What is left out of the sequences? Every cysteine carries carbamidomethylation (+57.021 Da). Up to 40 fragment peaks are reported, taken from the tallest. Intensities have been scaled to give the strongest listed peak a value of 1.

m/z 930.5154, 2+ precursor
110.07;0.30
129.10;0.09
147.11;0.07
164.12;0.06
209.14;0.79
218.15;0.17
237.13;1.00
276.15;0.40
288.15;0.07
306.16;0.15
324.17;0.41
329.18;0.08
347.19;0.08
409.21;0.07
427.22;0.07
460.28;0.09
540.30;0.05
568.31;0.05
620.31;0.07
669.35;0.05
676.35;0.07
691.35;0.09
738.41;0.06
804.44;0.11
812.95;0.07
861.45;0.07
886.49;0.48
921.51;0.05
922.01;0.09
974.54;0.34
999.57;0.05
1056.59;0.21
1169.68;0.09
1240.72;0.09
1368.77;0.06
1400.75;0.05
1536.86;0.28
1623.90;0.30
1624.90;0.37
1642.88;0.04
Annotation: 147.11 -> y1 +K, 218.15 -> y2 +A, 347.19 -> y3 +E, 460.28 -> y4 +I, 676.35 -> y6 +SE, 886.49 -> y8 +PL, 999.57 -> y9 +L, 1056.59 -> y10 +G, 1169.68 -> y11 +L, 1240.72 -> y12 +A, 1368.77 -> y14 +GA, 1536.86 -> y16 +PA, 1623.90 -> y17 +S, 237.13 -> b2 +HV, 324.17 -> b3 +S, 620.31 -> b7, 691.35 -> b8 +A, 804.44 -> b9 +L, 861.45 -> b10 +G, 974.54 -> b11 +L, 1400.75 -> b15, 1642.88 -> b17 +IE, 129.10 -> y1-H2O, 329.18 -> y3-H2O, 306.16 -> b3-H2O, 209.14 -> a2, 921.51 -> precursor-H2O^2, 427.22 -> internal PLSE, 540.30 -> internal PLSEI, 669.35 -> internal PLSEIE, 110.07 -> immonium H, 922.01 -> precursor-H2O^2 isotope, 1624.90 -> y17 isotope
First choice: HVSPAGAALGLPLSEIEAK (99%)
Modified residues: none
Formula: C83H138N22O26
Cleavages seen: 13 of 18
Precursor neutral mass: 1859.016 Da
Order taken from the database: H1-V2, P4-A5, G6-A7, P12-L13, S14-E15

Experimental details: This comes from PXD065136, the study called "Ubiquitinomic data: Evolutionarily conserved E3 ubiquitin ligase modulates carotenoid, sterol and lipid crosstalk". Origin (species): Phaffia rhodozyma. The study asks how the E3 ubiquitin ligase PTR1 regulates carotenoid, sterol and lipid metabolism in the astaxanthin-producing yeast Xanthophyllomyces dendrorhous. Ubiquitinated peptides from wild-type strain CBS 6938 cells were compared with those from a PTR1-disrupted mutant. Conditions of this sample: strain: CBS 6938; genotype: wild type; material: cells; time: 12 h culture; extract: K-ε-GG ubiquitin remnant peptide enrichment. Digestion was done with trypsin. The instrument in this experiment was Q Exactive HF-X; ions were fragmented by HCD.